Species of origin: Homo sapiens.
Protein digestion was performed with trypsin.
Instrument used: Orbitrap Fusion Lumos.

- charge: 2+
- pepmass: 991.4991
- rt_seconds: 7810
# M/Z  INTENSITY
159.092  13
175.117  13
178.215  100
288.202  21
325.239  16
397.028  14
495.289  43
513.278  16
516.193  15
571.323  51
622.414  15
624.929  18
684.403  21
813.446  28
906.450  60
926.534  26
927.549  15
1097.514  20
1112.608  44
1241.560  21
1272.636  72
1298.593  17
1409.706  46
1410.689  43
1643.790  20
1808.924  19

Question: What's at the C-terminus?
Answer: R, that is, arginine.

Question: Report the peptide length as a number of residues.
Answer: Number of residues: 17.

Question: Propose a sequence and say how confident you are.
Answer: GLPASFHC[Carbamidomethyl]WLELPGELR [99%]

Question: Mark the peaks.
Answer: 159.09 is W immonium, 175.12 is y1, 288.20 is y2, 571.32 is y5, 684.40 is y6, 813.45 is y7, 906.45 is y15^2+, 926.53 is y8, 1112.61 is y9, 1272.64 is y10, 1298.59 is b11, 1409.71 is y11, 1643.79 is y13

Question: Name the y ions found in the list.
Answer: y1, y2, y5, y6, y7, y8, y9, y10, y11, y13 and y15.

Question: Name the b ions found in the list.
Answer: b11.